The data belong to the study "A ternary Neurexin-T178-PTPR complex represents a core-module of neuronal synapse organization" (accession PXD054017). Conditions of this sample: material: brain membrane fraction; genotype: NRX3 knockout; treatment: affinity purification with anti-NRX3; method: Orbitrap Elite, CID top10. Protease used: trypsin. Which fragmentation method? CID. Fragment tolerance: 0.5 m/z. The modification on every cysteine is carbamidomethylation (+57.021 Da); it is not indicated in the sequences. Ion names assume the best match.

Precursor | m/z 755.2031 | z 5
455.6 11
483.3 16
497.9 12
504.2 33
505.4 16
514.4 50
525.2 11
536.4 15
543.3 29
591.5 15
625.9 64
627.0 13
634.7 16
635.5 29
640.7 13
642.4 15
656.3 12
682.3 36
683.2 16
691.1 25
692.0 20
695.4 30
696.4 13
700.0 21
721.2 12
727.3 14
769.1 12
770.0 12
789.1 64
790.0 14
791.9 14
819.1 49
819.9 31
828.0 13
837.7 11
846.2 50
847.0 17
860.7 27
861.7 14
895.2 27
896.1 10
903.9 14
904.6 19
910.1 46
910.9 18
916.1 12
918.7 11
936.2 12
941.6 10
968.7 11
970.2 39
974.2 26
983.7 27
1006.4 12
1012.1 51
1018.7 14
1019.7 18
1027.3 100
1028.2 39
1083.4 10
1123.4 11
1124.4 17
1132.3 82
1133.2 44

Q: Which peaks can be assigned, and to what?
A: [(543.3, "y5"), (642.4, "y6 +V"), (789.1, "y14(2+)"), (983.7, "y17(2+) +FQN"), (1132.3, "y20(2+) +PLS"), (504.2, "b4"), (514.4, "b9(2+)"), (591.5, "b11(2+) +PG"), (903.9, "b17(2+)"), (1012.1, "b27(3+)"), (525.2, "y5-18"), (1027.3, "y18(2+) or b9")]

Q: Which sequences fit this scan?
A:
1. RPLHPALNQPGSLQPLSFQNPVYHLNNPVPAMPK	99%